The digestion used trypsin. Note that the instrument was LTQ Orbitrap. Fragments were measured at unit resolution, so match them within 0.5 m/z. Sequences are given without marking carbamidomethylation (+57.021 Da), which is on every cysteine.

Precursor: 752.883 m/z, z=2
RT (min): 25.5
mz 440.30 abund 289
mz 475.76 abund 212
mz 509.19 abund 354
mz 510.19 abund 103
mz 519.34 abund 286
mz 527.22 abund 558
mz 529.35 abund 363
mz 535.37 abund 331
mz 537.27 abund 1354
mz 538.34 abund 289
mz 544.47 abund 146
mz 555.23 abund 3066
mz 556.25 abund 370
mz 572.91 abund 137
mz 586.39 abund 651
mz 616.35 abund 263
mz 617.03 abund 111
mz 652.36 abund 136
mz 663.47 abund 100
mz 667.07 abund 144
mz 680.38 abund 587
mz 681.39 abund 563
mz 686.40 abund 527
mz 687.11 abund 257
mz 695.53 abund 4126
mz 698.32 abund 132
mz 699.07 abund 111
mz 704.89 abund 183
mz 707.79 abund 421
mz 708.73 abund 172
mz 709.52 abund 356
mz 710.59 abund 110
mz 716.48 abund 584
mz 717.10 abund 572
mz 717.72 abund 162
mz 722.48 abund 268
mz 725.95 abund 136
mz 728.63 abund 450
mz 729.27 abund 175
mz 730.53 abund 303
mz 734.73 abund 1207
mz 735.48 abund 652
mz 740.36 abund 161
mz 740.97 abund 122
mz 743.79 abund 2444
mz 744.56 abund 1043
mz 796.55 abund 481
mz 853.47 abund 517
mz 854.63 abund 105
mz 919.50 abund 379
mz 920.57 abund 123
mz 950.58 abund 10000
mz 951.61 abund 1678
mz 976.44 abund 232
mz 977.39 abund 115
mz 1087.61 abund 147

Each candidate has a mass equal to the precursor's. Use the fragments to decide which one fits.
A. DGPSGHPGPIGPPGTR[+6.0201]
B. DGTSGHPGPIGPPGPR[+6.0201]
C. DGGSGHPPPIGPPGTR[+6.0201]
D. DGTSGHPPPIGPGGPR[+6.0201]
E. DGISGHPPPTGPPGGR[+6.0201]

B. b and y ions matched to peaks: 4 for A, 19 for B, 4 for C, 12 for D and 5 for E.

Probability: 0.99
Ions assigned: {"475.76": "y10^2", "527.22": "a6", "529.35": "y5", "537.27": "b6-18", "538.34": "b6-18 13C", "555.23": "b6", "556.25": "b6 13C", "586.39": "y6", "616.35": "y13^2", "695.53": "y15^2", "743.79": "precursor-18^2", "796.55": "y8", "853.47": "y9", "854.63": "y9 13C", "919.50": "b10", "920.57": "b10 13C", "950.58": "y10", "951.61": "y10 13C", "976.44": "b11", "977.39": "b11 13C"}